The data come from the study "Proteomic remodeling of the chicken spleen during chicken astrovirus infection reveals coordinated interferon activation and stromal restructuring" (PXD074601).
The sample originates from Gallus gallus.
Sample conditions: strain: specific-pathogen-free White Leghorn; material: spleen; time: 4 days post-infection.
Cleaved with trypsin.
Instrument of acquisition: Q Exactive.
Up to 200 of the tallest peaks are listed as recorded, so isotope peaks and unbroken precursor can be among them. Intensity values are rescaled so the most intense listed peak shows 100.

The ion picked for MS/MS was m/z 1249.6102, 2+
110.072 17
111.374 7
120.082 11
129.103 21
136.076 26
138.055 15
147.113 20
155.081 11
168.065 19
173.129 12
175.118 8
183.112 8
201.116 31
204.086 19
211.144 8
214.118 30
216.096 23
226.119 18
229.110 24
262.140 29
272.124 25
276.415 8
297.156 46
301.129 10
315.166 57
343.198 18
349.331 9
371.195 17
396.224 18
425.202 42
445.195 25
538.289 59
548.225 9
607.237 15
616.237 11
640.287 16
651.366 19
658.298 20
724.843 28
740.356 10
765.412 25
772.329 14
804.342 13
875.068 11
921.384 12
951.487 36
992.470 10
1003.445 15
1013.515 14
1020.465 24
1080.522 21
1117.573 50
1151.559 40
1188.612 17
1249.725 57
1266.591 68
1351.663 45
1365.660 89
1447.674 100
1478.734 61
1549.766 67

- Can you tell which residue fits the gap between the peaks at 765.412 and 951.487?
  Subtraction gives 186.075, which matches the residue mass of tryptophan (W) (186.079).

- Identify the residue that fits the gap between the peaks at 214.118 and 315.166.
  The step is 101.048; threonine (T) has residue mass 101.048 and matches it.

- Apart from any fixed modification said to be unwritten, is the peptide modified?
  None to report.

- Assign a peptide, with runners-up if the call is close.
    VNTVEDYQAIVDAEWNILYDK: 0.99

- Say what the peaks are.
  147.113 → y1
262.140 → y2
425.202 → y3
538.289 → y4
651.366 → y5
765.412 → y6
951.487 → y7
1080.522 → y8
1151.559 → y9
1266.591 → y10
1365.660 → y11
1478.734 → y12
1549.766 → y13
214.118 → b2
315.166 → b3
658.298 → b6
1020.465 → b9
129.103 → y1-H2O
297.156 → b3-H2O
396.224 → b4-H2O
640.287 → b6-H2O
804.342 → b7-NH3
1003.445 → b9-NH3
216.096 → int. NT
301.129 → int. WN
136.076 → immonium Y